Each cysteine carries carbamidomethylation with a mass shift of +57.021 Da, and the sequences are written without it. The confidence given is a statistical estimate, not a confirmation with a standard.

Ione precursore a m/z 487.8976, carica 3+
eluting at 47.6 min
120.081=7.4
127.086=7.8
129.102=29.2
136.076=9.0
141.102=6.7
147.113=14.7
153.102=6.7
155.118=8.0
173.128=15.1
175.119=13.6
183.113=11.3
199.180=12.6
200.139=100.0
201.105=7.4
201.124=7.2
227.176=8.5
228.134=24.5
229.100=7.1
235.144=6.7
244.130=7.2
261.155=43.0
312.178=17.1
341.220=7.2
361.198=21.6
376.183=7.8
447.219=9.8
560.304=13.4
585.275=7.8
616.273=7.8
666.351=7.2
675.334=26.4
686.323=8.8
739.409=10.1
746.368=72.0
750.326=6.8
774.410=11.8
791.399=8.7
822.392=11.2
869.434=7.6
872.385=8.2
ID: PMYVVGETTGDHR, 0.90
Modifications: none
Formula: C62H96N18O21S
Theoretical neutral mass: 1460.6718 Da
Intensity explained: 13%
Backbone bonds with an ion: 6 of 12
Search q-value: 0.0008
Neutral mass: 1460.671 Da
Assigned peaks:
mz,ion
136.076,Y immonium
175.119,y1
201.105,a2
229.100,b2
312.178,y2
585.275,y5
686.323,y6
872.385,y8

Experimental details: Enzyme: trypsin. Acquisition: HCD on Orbitrap Exploris 480.